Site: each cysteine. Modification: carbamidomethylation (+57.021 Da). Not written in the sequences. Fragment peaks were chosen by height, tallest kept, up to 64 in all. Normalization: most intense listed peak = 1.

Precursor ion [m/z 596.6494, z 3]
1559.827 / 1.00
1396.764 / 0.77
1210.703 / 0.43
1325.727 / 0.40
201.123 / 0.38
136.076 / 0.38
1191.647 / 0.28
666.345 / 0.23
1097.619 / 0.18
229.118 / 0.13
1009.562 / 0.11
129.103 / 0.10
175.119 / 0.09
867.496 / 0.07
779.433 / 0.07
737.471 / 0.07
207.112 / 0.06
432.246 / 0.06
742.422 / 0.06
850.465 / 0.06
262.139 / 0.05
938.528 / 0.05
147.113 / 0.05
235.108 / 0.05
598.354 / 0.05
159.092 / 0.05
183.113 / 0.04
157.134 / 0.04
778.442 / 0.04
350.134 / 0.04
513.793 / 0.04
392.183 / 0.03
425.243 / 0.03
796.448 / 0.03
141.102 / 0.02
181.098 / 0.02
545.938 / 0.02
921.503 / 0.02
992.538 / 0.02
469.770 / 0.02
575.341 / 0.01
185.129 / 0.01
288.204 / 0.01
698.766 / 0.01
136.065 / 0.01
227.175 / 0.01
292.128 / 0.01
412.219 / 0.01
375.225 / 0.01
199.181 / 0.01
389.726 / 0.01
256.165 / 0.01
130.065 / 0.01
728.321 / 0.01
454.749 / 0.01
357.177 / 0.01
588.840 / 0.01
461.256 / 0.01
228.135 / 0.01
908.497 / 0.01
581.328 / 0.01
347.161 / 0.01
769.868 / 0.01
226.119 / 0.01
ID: DLYADLAQRPSAQAIR
Estimated confidence: firm, 99%
Modifications: none; Chemical formula: C77H126N24O25; Theoretical neutral mass: 1786.9326 Da; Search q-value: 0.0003; Source protein: Tudor domain-containing protein (NEMVEDRAFT_v1g246510, A7SP53); Species: Nematostella vectensis; Order taken from the database: D1-L2, Q8-R9, P10-A14
Explained peaks:
136.08,imm Y
157.13,int(LA-CO)
175.12,y1
185.13,int(LA)
201.12,a2
207.11,int(YA-CO)
229.12,b2
235.11,int(YA)
288.20,y2
350.13,int(YAD)
392.18,b3
513.79,y9++
742.42,y7
1009.56,y9-NH3
1097.62,y10
1210.70,y11
1325.73,y12
1396.76,y13
1559.83,y14

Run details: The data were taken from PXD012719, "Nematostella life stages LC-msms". The sample originates from Nematostella vectensis. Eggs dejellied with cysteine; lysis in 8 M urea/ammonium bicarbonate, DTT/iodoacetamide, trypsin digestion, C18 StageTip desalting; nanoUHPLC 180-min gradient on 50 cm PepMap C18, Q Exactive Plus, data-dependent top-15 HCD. The sample was digested using trypsin. Multiply charged fragments may be listed at their singly charged m/z, since the data were charge-deconvoluted.